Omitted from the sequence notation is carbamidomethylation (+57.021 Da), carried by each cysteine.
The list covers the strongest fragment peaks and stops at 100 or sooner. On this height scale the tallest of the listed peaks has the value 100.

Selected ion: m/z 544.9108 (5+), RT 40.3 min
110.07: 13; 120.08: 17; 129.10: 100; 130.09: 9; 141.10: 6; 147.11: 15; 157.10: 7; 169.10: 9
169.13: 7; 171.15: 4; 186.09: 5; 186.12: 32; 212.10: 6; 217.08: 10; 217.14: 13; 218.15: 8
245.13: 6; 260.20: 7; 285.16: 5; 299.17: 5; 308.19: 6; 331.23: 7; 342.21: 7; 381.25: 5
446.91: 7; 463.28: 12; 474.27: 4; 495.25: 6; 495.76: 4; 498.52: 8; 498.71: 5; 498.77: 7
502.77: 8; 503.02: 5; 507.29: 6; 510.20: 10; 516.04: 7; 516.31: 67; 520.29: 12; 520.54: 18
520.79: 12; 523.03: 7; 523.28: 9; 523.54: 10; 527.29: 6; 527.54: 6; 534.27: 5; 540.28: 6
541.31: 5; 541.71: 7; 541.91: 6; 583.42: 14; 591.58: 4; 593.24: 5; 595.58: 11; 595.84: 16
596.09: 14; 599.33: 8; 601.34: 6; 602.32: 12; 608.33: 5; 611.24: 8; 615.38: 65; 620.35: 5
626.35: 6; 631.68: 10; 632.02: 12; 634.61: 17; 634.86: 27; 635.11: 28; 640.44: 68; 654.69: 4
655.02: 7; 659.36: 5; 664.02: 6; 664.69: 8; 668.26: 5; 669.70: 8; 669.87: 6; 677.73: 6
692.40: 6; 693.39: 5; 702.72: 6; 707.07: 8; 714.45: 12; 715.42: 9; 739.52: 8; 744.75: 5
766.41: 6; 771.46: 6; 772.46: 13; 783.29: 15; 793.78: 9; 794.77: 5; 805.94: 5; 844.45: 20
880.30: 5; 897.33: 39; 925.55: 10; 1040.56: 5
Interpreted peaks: y1 at 147.11, y2 at 218.15, y3 at 331.23, y5 at 516.31, y6 at 615.38, y6²⁺ at 308.19, y7 at 714.45, y9 at 925.55, y9²⁺ at 463.28, y10 at 1040.56, y10²⁺ at 520.79, y14³⁺ at 507.29, y20³⁺ at 677.73, y22³⁺ at 744.75, y23³⁺ at 793.78, b2 at 186.12, b4 at 342.21, b13²⁺ at 601.34, b14²⁺ at 669.87, b14³⁺ at 446.91, b18³⁺ at 599.33, b19³⁺ at 631.68, b20³⁺ at 669.70, b21³⁺ at 702.72, y1-H2O at 129.10, y1-NH3 at 130.09, b2-NH3 at 169.10, parent-H2O⁵⁺ at 541.31, int(VGQ) at 285.16, int(GQL) at 299.17, immonium H at 110.07, immonium F at 120.08, b19³⁺ 13C at 632.02
Putative peptide: GKGVFNSGLKGGVHLTKDPNVVGQLAK (99%)
PTMs: none; Molecular formula: C121H202N36O35; Theoretical neutral mass: 2719.5133 Da; Source protein: Succinate--CoA ligase [GDP-forming] subunit beta, mitochondrial (SUCLG2, Q96I99); Protein positions: 92-118; Residues the ladder does not order: G1-K2, G3-V4, N6-S7, G8-V13, L15-K17, G23-Q24

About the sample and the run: The specimen is from Homo sapiens. Proteins were proteolysed with trypsin. The method of fragmentation was HCD.